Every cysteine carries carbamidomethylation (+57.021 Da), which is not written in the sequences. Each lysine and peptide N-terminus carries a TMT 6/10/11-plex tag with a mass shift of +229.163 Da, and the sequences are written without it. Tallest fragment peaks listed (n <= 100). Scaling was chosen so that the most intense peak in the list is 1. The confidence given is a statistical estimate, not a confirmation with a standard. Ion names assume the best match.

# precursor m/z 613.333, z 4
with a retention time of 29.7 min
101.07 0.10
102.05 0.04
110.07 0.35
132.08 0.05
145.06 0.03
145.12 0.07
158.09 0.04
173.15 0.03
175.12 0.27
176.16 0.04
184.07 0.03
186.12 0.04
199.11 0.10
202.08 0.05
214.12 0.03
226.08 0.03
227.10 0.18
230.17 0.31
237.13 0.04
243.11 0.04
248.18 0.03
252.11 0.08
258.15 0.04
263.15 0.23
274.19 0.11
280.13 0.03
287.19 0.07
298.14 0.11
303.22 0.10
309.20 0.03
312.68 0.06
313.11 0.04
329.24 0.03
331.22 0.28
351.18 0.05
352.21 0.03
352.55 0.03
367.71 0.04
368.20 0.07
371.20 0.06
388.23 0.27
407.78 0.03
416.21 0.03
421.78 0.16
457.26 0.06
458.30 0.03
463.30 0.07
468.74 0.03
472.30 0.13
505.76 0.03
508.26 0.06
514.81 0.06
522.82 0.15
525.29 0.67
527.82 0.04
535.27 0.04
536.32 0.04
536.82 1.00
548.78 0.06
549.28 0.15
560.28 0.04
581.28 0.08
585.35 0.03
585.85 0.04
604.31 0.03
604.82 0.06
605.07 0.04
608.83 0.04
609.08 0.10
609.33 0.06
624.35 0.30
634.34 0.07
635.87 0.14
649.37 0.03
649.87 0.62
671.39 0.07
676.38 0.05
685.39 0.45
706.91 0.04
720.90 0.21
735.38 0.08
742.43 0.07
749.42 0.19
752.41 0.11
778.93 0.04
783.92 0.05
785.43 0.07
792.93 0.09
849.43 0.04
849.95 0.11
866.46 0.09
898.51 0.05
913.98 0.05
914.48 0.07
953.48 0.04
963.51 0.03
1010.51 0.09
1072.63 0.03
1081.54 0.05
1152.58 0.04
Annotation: 536.82 = b6^2, 525.29 = y4, 649.87 = b8^2, 685.39 = b9^2, 110.07 = H immonium, 230.17 = tag ion, 624.35 = y5, 331.22 = b1, 388.23 = y3, 175.12 = y1, 263.15 = y4^2, 720.90 = b10^2, 749.42 = b11^2, 227.10 = EP internal, 421.78 = b4^2, 472.30 = b5^2, 849.95 = b13^2, 752.41 = y6, 298.14 = PEA internal, 274.19 = y2, 101.07 = Q immonium, 303.22 = a1, 199.11 = EP-CO internal, 609.08 = p-NH3^4, 792.93 = b12^2, 1010.51 = y9, 866.46 = y7, 735.38 = y6-NH3, 252.11 = HN internal, 368.20 = y6-NH3^2, 914.48 = b14^2+i, 463.30 = b5-H2O^2, 742.43 = PGKTE internal, 371.20 = y3-NH3, 312.68 = y5^2, 508.26 = y4-NH3, 609.33 = p-NH3^4+i, 783.92 = b12-H2O^2, 913.98 = b14^2, 676.38 = b9-H2O^2, 351.18 = VHN internal, 1081.54 = y10, 202.08 = SN internal, 186.12 = NV-CO internal, 158.09 = y1-NH3, 849.43 = y7-NH3, 102.05 = E immonium, 243.11 = NQ internal, 1152.58 = y11, 953.48 = y8, 585.85 = b7^2+i, 237.13 = VH internal, 608.83 = p-H2O^4, 527.82 = b6-H2O^2, 505.76 = y9^2, 145.06 = GS internal, 585.35 = b7^2, 214.12 = NV internal, 963.51 = b15^2, 184.07 = SN-H2O internal, 280.13 = PEA-H2O internal, 1072.63 = b6, 468.74 = y8-NH3^2
Likeliest peptide: TPGKTEPEAAGSNQVHNVR
Confidence: confident, 99%
Bonds covered: 16 of 18; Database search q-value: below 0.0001; Species: Mus musculus; Neutral mass: 2449.303 Da; Residues whose order the peaks leave open: P2-K4

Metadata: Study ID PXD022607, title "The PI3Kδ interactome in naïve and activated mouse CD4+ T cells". In terms of species, the sample is from Mus musculus. Affinity purification of biotin-tagged PI3K p110δ from primary mouse CD4+ T cells, compared with control purifications from BirA-only mice, identifies the p110δ interactome. Purifications from unstimulated and TCR-stimulated cells were compared, and the interactome of naïve CD4+ T cells was compared with that of IL-2-expanded T cell blasts. Three independent experiments were TMT10plex-labelled and pooled. Experimental condition: material: CD4+ T cell blasts; extract: streptavidin affinity purification; mixed: p110δ-AviTag vs control pull-down, unstimulated vs TCR-stimulated. enzyme=trypsin. Acquisition: HCD on Q Exactive Plus.